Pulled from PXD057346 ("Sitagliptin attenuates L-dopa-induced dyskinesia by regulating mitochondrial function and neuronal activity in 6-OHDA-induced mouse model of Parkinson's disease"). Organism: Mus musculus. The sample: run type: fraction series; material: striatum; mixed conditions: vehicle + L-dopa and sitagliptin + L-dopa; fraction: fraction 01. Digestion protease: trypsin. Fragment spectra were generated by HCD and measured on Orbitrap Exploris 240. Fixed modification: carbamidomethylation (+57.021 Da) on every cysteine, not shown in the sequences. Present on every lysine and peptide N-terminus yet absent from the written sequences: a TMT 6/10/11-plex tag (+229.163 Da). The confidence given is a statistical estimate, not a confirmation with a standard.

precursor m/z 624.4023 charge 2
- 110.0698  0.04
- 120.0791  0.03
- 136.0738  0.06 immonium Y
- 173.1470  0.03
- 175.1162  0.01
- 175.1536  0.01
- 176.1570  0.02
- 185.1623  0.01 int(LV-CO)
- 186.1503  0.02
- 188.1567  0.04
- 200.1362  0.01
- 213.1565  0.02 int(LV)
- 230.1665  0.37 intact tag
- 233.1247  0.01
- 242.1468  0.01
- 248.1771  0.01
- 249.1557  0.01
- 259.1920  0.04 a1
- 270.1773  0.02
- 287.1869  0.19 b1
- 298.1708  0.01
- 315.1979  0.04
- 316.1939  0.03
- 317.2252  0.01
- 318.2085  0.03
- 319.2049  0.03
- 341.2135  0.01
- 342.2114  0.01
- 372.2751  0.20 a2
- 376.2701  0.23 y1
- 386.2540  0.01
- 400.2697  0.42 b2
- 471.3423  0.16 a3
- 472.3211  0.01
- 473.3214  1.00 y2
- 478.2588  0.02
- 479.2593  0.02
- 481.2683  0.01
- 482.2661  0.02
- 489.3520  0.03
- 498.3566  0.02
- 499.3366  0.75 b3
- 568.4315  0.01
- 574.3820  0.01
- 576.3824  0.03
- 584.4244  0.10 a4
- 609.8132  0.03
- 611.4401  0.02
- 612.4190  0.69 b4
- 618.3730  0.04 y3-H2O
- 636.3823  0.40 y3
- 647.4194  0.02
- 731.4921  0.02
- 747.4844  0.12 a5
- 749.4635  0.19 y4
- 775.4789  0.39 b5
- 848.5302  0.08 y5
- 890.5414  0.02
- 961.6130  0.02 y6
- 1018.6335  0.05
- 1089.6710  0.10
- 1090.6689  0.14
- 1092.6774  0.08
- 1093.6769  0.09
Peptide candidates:
  GLVIYPK (prob. 99%)
Theoretical neutral mass: 1246.8055 Da
Error: -12.4 ppm
Bond coverage: 6 of 6
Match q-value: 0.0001
Organism: Mus musculus
Neutral mass: 1246.790 Da
Order not fixed by the main ion series: none